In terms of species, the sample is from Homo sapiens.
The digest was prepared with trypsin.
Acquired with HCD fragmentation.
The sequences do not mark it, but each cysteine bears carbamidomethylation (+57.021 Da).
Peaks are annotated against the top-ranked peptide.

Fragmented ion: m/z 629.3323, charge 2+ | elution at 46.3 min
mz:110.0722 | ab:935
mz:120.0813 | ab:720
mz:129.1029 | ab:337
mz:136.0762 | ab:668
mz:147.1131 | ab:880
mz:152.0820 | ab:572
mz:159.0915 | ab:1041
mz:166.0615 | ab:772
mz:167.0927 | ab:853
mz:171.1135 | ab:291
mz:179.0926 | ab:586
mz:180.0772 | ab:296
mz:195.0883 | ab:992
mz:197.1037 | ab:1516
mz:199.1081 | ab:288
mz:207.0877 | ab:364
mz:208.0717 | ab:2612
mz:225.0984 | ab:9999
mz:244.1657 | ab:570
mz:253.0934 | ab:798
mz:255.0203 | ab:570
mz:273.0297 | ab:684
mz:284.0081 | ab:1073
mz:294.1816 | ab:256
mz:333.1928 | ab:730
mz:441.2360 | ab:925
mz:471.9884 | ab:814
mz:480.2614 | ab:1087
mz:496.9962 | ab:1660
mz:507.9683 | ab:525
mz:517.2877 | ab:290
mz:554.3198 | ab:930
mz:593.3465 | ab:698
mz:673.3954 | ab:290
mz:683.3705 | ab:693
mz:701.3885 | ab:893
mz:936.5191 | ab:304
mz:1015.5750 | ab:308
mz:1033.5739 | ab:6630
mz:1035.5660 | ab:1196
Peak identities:
147.1131: y(1) +K
333.1928: y(2) +W
480.2614: y(3) +F
593.3465: y(4) +L
936.5191: y(7) +TIQ(deam)
1033.5739: y(8) +P
517.2877: y(8)²⁺
225.0984: b(2) +SH
129.1029: y(1)-H2O
207.0877: b(2)-H2O
197.1037: a(2)
171.1135: PT-CO internal
199.1081: PT internal
441.2360: PTIQ(deam) internal
554.3198: PTIQ(deam)L internal
701.3885: PTIQ(deam)LF internal
110.0722: imm H
120.0813: imm F
159.0915: imm W
Possible sequences:
1. SHPTIQ(deam)LFWK | probable
Mods: deamidation on Q6
Elemental formula: C61H88N14O15
Precursor mass error: -4.2 ppm
Intensity explained: 63%
Source protein: Probable E3 ubiquitin-protein ligase HERC6 (HERC6, Q8IVU3)
Taxon: Homo sapiens